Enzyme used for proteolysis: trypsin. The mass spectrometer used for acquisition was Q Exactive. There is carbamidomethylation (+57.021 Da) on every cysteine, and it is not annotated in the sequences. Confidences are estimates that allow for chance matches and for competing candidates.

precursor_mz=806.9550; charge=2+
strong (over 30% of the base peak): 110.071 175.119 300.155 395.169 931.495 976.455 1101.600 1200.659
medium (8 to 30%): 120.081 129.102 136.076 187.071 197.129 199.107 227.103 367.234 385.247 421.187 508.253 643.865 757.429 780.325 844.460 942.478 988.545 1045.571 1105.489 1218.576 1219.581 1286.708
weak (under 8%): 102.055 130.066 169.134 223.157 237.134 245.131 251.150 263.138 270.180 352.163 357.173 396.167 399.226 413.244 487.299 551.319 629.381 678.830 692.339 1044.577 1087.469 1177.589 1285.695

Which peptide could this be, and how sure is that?
EGLLVGISSGAAAAAAVR
Confidence: 0.99

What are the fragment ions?
* 102.055 = a1
* 175.119 = y1
* 187.071 = b2
* 270.180 = internal LVG
* 300.155 = b3
* 385.247 = a4
* 413.244 = b4
* 487.299 = y5
* 551.319 = b6-H2O
* 757.429 = y9
* 844.460 = y10
* 931.495 = y11
* 1044.577 = y12
* 1101.600 = y13
* 1200.659 = y14